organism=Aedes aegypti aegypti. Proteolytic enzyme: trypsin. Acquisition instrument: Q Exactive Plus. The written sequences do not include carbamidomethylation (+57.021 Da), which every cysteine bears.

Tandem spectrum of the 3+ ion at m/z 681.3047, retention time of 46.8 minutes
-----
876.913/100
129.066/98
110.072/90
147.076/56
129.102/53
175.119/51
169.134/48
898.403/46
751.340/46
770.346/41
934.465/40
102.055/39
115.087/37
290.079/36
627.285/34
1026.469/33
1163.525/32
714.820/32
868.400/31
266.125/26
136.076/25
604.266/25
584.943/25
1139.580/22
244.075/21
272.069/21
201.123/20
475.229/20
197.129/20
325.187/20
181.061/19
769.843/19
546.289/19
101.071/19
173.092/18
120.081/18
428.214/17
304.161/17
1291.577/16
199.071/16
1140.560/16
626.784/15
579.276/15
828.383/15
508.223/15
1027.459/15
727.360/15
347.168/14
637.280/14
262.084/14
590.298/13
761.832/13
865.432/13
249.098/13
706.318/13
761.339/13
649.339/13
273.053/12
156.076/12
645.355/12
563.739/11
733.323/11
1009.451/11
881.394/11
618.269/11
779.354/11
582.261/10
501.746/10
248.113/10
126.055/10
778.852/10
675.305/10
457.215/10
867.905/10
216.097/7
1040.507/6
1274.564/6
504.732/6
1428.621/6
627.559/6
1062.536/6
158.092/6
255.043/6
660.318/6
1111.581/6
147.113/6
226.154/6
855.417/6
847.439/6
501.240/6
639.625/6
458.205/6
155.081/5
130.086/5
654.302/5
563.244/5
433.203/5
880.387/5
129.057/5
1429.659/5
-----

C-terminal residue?
Arginine (R)

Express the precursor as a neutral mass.
The calculation (m/z − 1.00728) × 3 returns 2040.892 Da.

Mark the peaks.
y1 = 175.119; y3 = 347.168; y4 = 475.229; y5 = 604.266; y6 = 751.340; y7 = 898.403; y8 = 1026.469; y9 = 1163.525; y9++ = 582.261; y11 = 1428.621; y11++ = 714.820; y12++ = 778.852; y13++ = 828.383; y14++ = 876.913; y14+++ = 584.943; b2 = 290.079; b10 = 1291.577; y1-NH3 = 158.092; y4-H2O = 457.215; y4-NH3 = 458.205; y7-H2O = 880.387; y7-NH3 = 881.394; y8-NH3 = 1009.451; y8-H2O++ = 504.732; y10-NH3 = 1274.564; y11-NH3++ = 706.318; y12-H2O++ = 769.843; y12-NH3++ = 770.346; y14-H2O++ = 867.905; y14-NH3++ = 868.400; b2-H2O = 272.069; b6-H2O = 733.323; b9-H2O++ = 563.739; b10-H2O++ = 637.280; a1 = 102.055; a2 = 262.084; precursor-H2O+++ = 675.305; internal PV-CO = 169.134; internal PV = 197.129; internal QH = 266.125; internal PVQ = 325.187; internal PVQHQH = 727.360; imm Q = 101.071; imm H = 110.072; imm F = 120.081; y12++ isotope = 779.354

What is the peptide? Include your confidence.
{"ECPVQHQHQFFEQGDR": "very strong, 99%"}